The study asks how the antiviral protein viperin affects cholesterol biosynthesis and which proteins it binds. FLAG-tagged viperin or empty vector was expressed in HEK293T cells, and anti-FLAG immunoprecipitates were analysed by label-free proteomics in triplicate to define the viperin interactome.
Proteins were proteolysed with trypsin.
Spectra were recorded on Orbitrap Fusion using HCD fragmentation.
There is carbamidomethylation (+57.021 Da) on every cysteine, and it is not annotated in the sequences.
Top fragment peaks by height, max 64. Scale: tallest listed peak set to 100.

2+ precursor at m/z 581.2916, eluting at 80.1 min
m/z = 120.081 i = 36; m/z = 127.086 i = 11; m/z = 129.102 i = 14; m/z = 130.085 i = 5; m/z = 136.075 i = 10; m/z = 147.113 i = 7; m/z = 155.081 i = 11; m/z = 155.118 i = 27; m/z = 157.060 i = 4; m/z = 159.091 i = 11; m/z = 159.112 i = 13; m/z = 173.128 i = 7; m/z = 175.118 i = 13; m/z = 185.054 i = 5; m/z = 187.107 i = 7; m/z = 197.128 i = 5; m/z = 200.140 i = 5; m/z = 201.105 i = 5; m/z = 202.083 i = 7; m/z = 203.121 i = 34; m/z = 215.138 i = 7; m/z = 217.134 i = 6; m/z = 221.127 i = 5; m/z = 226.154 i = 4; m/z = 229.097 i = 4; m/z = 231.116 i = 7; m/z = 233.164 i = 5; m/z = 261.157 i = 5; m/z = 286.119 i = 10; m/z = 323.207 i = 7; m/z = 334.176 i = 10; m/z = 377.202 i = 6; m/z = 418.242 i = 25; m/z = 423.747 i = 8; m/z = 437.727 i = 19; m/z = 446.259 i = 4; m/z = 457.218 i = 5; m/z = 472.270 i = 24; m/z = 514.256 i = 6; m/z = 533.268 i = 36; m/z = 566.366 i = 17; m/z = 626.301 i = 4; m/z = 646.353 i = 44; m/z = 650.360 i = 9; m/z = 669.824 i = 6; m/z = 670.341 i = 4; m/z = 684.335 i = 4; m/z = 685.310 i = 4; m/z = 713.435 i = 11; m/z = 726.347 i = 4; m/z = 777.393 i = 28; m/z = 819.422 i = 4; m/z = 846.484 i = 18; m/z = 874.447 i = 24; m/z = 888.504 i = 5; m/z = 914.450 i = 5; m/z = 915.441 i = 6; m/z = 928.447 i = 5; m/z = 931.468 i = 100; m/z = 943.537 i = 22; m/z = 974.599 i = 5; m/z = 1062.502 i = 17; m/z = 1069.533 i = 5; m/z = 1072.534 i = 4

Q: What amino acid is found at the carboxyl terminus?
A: Arginine, i.e. R.

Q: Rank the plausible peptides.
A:
1. VMGPMLDAATR [0.99]

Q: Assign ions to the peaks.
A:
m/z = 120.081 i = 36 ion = ?; m/z = 127.086 i = 11 ion = int. GP-CO; m/z = 129.102 i = 14 ion = ?; m/z = 130.085 i = 5 ion = ?; m/z = 136.075 i = 10 ion = ?; m/z = 147.113 i = 7 ion = ?; m/z = 155.081 i = 11 ion = int. GP; m/z = 155.118 i = 27 ion = ?; m/z = 157.060 i = 4 ion = ?; m/z = 159.091 i = 11 ion = ?; m/z = 159.112 i = 13 ion = ?; m/z = 173.128 i = 7 ion = ?; m/z = 175.118 i = 13 ion = y1+; m/z = 185.054 i = 5 ion = ?; m/z = 187.107 i = 7 ion = ?; m/z = 197.128 i = 5 ion = ?; m/z = 200.140 i = 5 ion = ?; m/z = 201.105 i = 5 ion = ?; m/z = 202.083 i = 7 ion = ?; m/z = 203.121 i = 34 ion = a2+; m/z = 215.138 i = 7 ion = ?; m/z = 217.134 i = 6 ion = ?; m/z = 221.127 i = 5 ion = ?; m/z = 226.154 i = 4 ion = ?; m/z = 229.097 i = 4 ion = ?; m/z = 231.116 i = 7 ion = b2+; m/z = 233.164 i = 5 ion = ?; m/z = 261.157 i = 5 ion = ?; m/z = 286.119 i = 10 ion = ?; m/z = 323.207 i = 7 ion = ?; m/z = 334.176 i = 10 ion = ?; m/z = 377.202 i = 6 ion = ?; m/z = 418.242 i = 25 ion = y4+; m/z = 423.747 i = 8 ion = ?; m/z = 437.727 i = 19 ion = y8++; m/z = 446.259 i = 4 ion = ?; m/z = 457.218 i = 5 ion = ?; m/z = 472.270 i = 24 ion = ?; m/z = 514.256 i = 6 ion = ?; m/z = 533.268 i = 36 ion = y5+; m/z = 566.366 i = 17 ion = ?; m/z = 626.301 i = 4 ion = ?; m/z = 646.353 i = 44 ion = y6+; m/z = 650.360 i = 9 ion = ?; m/z = 669.824 i = 6 ion = ?; m/z = 670.341 i = 4 ion = ?; m/z = 684.335 i = 4 ion = ?; m/z = 685.310 i = 4 ion = ?; m/z = 713.435 i = 11 ion = ?; m/z = 726.347 i = 4 ion = ?; m/z = 777.393 i = 28 ion = y7+; m/z = 819.422 i = 4 ion = ?; m/z = 846.484 i = 18 ion = ?; m/z = 874.447 i = 24 ion = y8+; m/z = 888.504 i = 5 ion = ?; m/z = 914.450 i = 5 ion = y9-NH3+; m/z = 915.441 i = 6 ion = ?; m/z = 928.447 i = 5 ion = ?; m/z = 931.468 i = 100 ion = y9+; m/z = 943.537 i = 22 ion = ?; m/z = 974.599 i = 5 ion = ?; m/z = 1062.502 i = 17 ion = y10+; m/z = 1069.533 i = 5 ion = ?; m/z = 1072.534 i = 4 ion = ?

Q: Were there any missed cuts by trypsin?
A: No missed cleavages.